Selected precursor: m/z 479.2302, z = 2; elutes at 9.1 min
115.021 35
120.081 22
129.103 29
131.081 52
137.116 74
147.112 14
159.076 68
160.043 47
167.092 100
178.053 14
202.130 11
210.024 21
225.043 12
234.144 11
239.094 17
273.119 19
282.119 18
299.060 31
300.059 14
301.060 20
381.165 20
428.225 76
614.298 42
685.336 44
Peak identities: {"147.112": "y1 +K", "234.144": "y2 +S", "428.225": "y3 +H[Carbamidomethyl]", "614.298": "y4 +W", "685.336": "y5 +A", "159.076": "b2 +TG", "273.119": "b3 +N", "129.103": "y1-H2O", "131.081": "a2", "282.119": "internal H[Carbamidomethyl]S", "381.165": "internal WH[Carbamidomethyl]"}
Match: TGNAWH[Carbamidomethyl]SK
Conf.: 90%
Molecular formula: C41H60N14O13 | Calculated mass: 956.4464 Da | Mass error: -0.6 ppm | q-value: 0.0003 | Residues the ladder does not order: T1-G2

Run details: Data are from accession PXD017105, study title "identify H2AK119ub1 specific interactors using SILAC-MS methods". The sample comes from Homo sapiens. Sample details: strain: HEK293T; material: nuclear extract pull-down; extract: mononucleosome pull-down, in-gel digest; bait: H2AK119ub1 mononucleosome and unmodified H2A mononucleosome mixed. The digest was prepared with trypsin. Acquired on Q Exactive with HCD.